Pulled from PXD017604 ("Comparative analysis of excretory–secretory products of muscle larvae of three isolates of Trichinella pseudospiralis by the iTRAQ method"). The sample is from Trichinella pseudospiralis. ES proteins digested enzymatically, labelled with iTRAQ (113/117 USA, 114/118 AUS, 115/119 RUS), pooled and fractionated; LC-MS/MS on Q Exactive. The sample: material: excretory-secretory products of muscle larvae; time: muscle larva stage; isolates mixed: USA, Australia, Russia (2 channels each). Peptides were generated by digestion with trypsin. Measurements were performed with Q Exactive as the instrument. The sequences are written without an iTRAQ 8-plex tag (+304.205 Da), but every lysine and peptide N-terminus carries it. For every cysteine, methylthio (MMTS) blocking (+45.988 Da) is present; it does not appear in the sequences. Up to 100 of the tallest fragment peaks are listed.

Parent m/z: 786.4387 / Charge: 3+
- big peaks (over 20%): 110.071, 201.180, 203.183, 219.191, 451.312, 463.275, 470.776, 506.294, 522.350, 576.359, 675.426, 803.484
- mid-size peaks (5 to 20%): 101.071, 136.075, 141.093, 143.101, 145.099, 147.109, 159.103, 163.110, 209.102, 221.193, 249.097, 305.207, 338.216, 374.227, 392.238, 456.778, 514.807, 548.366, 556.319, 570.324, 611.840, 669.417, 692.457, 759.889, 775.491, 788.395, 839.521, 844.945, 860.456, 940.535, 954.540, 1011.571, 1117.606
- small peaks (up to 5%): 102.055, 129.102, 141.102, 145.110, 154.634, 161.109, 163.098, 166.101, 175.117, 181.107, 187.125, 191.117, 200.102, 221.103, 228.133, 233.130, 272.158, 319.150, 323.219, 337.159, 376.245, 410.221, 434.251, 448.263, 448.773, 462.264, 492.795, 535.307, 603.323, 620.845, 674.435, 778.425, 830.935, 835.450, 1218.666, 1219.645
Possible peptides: {"SAIVQHAQTYDGLFAK": "high"}
Molecular formula: C93[13C]14H169N27[15N]2O30
Calculated mass: 2356.3001 Da
Bond coverage: 15 of 15
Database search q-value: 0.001
Precursor neutral mass: 2356.294 Da
Stretches of unproven order: none
Fragment annotation:
110.071 → imm. H
803.484 → b(5)
576.359 → b(3)
675.426 → b(4)
451.312 → y(1)
470.776 → b(6)++
506.294 → b(7)++
463.275 → b(2)
522.350 → y(2)
570.324 → b(8)++
669.417 → y(3)
839.521 → y(5)
136.075 → imm. Y
611.840 → b(9)-H2O++
548.366 → a(3)
392.238 → b(1)
305.207 → cleaved tag
788.395 → b(12)++
101.071 → imm. Q
209.102 → int HA
954.540 → y(6)
1117.606 → y(7)
775.491 → a(5)
759.889 → b(11)++
940.535 → b(6)
1011.571 → b(7)
844.945 → b(13)++
337.159 → int QHA
1218.666 → y(8)
462.264 → b(6)-NH3++
620.845 → b(9)++
200.102 → int AQ
228.133 → int VQ
181.107 → int HA-CO